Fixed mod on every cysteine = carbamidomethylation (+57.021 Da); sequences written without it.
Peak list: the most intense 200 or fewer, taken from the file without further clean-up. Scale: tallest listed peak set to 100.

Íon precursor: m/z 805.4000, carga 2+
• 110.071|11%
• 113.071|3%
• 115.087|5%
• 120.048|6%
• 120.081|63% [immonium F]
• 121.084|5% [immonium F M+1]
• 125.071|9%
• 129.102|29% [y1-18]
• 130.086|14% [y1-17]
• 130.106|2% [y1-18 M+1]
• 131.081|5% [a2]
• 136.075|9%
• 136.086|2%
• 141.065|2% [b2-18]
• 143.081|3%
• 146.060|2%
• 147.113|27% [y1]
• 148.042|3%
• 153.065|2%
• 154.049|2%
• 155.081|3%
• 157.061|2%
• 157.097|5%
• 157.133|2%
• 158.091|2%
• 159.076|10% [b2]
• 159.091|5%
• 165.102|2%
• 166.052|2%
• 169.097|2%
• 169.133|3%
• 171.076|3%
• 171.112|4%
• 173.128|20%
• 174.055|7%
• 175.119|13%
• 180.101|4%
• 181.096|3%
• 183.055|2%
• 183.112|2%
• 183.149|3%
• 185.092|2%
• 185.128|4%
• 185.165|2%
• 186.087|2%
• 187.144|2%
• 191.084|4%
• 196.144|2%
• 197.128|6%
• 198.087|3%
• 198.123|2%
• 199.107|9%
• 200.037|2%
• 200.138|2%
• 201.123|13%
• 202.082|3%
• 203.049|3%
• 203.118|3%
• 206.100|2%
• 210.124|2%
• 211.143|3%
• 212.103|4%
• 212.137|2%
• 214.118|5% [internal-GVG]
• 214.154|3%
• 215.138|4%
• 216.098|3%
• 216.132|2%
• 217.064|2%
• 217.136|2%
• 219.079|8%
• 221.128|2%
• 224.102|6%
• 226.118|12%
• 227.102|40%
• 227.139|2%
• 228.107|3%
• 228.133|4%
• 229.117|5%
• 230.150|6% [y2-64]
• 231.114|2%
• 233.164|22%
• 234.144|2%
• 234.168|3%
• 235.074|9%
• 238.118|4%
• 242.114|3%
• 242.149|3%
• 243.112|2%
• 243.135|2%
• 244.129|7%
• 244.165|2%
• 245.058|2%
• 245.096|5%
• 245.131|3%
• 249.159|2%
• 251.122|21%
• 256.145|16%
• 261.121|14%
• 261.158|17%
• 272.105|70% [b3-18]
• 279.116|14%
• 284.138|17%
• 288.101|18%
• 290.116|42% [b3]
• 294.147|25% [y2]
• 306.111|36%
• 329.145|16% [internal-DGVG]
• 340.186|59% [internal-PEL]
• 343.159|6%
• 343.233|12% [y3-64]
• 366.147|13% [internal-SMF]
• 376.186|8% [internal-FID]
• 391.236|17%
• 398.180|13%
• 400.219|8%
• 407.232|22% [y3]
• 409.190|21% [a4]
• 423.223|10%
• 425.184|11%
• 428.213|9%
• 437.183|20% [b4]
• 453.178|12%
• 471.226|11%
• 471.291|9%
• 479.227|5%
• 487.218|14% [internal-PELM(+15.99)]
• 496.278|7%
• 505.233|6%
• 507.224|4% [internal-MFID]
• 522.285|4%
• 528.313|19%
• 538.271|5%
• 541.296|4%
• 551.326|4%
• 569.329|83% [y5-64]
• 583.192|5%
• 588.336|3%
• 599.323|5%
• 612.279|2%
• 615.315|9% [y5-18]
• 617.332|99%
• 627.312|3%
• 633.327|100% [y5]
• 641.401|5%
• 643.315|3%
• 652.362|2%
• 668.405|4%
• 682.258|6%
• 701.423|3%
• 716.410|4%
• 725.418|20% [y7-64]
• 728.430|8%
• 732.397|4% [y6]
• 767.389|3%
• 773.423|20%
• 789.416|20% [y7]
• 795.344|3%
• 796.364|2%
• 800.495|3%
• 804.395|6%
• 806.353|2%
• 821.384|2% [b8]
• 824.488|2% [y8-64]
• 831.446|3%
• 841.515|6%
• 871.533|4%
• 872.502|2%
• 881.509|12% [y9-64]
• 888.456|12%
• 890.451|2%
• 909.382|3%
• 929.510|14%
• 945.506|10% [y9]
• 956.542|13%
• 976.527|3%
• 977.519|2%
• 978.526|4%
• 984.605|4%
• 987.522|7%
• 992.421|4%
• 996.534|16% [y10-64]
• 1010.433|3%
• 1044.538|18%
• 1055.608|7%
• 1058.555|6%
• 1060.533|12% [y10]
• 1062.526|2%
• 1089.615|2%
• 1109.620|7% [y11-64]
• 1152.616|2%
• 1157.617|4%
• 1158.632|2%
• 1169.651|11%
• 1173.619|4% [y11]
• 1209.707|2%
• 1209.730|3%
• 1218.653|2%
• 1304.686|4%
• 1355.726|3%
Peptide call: ASMFIDGVGVPELM(+15.99)K
Match confidence: 0.99
Not ruled out: none found
PTMs: oxidation on M14 | Elemental formula: C71H116N16O22S2 | Monoisotopic mass: 1608.7892 Da | Mass error: -2.3 ppm | Neutral mass: 1608.785 Da

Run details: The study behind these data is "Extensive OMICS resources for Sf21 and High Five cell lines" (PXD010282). Organisms in this study: Spodoptera frugiperda and Trichoplusia ni. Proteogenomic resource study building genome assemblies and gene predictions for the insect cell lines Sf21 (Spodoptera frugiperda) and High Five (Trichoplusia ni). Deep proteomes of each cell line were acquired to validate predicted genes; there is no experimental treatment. Sample details: strain: Sf21; material: cells; extract: tryptic peptides, high pH reversed-phase prefractionated; method: MaxQuant Andromeda peak list, HCD FTMS. Proteins were cut into peptides with trypsin. Fragment peaks have been charge-reduced to 1+ wherever their charge could be determined.